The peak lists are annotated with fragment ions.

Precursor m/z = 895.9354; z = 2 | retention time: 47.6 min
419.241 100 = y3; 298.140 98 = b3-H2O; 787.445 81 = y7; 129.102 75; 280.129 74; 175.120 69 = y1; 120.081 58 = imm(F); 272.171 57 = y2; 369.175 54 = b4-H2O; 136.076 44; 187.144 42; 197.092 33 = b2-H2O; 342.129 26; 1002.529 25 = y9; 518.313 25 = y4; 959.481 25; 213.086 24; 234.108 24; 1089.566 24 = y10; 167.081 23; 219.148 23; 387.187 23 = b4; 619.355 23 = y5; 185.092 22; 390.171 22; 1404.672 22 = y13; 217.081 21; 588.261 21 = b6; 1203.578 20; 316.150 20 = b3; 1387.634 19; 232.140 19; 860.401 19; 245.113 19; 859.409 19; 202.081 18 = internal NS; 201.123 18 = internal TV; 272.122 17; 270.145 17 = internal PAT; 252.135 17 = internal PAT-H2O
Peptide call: (+42.01)-ATTANSNSTNPATVFPR, 0.99
Formula: C75H119N23O28
Monoisotopic mass: 1789.8595 Da
Error: -1.8 ppm
Matched intensity: 58%
Backbone bonds with an ion: 11 of 16
Neutral mass: 1789.856 Da
Residues the ladder does not order: A1-T3, N5-S6, T9-N10, P11-A12

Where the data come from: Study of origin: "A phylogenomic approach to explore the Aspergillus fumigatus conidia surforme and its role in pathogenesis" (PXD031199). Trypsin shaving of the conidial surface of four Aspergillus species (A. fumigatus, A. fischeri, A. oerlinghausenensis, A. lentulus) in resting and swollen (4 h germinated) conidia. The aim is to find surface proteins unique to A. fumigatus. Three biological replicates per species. Proteolytic enzyme: trypsin. Instrument for these spectra: Q Exactive HF.